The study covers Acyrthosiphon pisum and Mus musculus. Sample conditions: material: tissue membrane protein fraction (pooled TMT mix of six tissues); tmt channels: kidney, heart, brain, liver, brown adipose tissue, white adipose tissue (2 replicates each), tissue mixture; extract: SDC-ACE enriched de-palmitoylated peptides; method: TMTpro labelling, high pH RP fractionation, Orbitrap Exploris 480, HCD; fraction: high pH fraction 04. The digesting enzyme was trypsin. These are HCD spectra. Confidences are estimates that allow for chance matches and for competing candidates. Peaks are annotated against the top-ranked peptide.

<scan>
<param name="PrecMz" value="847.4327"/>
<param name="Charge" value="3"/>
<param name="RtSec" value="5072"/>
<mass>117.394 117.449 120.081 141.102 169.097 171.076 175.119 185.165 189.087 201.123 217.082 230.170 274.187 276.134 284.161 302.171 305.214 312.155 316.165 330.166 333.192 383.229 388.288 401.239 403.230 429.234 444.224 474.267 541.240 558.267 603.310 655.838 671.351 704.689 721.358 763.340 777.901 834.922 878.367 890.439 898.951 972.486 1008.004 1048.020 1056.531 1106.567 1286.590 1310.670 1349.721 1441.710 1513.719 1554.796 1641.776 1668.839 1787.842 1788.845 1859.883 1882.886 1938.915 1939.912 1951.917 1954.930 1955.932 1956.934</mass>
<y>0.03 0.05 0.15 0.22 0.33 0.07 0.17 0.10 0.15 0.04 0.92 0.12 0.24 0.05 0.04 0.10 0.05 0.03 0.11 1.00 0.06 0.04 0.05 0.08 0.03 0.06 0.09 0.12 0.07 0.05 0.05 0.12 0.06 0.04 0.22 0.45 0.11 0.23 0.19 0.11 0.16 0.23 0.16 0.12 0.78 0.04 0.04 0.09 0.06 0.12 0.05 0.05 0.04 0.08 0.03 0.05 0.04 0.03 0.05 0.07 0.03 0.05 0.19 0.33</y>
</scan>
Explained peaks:
175.12  y1+
274.19  y2+
403.23  y3+
474.27  y4+
603.31  y5+
763.34  y6+
878.37  y7+
1310.67  y8+
655.84  y8++
1441.71  y9+
721.36  y9++
1554.80  y10+
777.90  y10++
1668.84  y11+
834.92  y11++
898.95  y12++
972.49  y13++
1008.00  y14++
1056.53  y15++
217.08  b2+
330.17  b3+
429.23  b4+
890.44  y12-NH3++
1048.02  y15-NH3++
312.16  b3-H2O+
189.09  a2+
302.17  a3+
401.24  a4+
141.10  int(PA-CO)
169.10  int(PA)
276.13  int(FQ)
316.17  int(PAF)
444.22  int(PAFQ)
558.27  int(PAFQN)
671.35  int(PAFQNL)
120.08  F immonium
305.21  intact tag
Peptide call: TDLVPAFQNLMK[TMTpro]DC[Carbamidomethyl]EAEVR
Estimated confidence: 99%
Other candidates: nothing close
PTMs: a TMTpro tag on K12 and carbamidomethylation on C14
Chemical formula: C103[13C]7H179N27[15N]2O35S2
Error: +1.1 ppm
Backbone bonds with an ion: 17 of 18
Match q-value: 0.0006
Taxon: Mus musculus
Order not fixed by the main ion series: T1-D2